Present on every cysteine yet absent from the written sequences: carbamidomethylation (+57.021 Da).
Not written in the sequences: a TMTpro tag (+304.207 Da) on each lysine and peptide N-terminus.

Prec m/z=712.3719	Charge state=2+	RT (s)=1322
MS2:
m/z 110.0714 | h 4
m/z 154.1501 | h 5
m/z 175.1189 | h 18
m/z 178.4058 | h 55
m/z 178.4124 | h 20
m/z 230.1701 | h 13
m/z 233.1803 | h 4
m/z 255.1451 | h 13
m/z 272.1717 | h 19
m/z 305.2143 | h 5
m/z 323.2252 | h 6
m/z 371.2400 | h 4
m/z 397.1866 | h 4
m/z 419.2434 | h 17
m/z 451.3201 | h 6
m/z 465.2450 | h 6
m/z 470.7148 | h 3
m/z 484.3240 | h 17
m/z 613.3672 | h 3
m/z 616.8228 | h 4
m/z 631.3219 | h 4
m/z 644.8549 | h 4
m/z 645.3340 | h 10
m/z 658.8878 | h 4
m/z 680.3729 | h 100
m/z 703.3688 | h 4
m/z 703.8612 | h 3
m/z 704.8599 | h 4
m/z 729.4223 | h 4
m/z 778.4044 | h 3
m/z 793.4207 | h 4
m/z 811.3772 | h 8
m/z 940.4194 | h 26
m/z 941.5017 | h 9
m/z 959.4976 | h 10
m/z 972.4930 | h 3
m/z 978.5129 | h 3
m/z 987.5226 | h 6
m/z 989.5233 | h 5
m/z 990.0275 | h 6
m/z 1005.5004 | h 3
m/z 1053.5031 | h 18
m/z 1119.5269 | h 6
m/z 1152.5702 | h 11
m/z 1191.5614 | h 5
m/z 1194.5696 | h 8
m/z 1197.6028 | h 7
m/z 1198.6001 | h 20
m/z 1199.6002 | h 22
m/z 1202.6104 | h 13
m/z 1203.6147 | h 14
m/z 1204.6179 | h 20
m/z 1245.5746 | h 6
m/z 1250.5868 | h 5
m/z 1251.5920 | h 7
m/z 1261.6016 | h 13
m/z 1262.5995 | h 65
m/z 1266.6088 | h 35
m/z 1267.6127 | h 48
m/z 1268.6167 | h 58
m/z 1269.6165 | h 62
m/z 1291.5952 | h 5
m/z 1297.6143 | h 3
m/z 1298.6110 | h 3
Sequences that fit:
1. CCSVEIVPR [99%]
Calculated mass: 1422.7284 Da | Explained intensity: 18% | Backbone bonds with an ion: 6 of 8 | Protein: E3 ubiquitin-protein ligase RNF126 (RNF126, Q9BV68) | Protein's organism: Homo sapiens | Stretches of unproven order: C2-V4
Ions assigned: y(1) 175.1189; y(2)-NH3 255.1451; y(2) 272.1717; tag ion 305.2143; y(3) 371.2400; b(1) 465.2450; y(4) 484.3240; y(5) 613.3672; p-H2O++ 703.3688; p-NH3++ 703.8612; b(4) 811.3772; b(5) 940.4194; y(8) 959.4976; b(6) 1053.5031; b(7) 1152.5702

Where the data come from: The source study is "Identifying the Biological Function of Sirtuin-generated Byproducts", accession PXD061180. The sample was obtained from Homo sapiens. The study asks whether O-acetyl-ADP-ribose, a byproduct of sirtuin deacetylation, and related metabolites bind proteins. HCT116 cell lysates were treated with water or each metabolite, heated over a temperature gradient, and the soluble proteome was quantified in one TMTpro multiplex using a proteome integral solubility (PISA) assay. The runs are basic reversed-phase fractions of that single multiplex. Sample details: strain: HCT116; material: cell lysate; extract: soluble fraction after 48-58 °C heat gradient; multiplexed treatments: water control, O-acetyl-ADP-ribose, ADP-ribose, nicotinamide, NAD, AMP (1 mM each). The digest was prepared with trypsin. Measured on Orbitrap Fusion Lumos (HCD).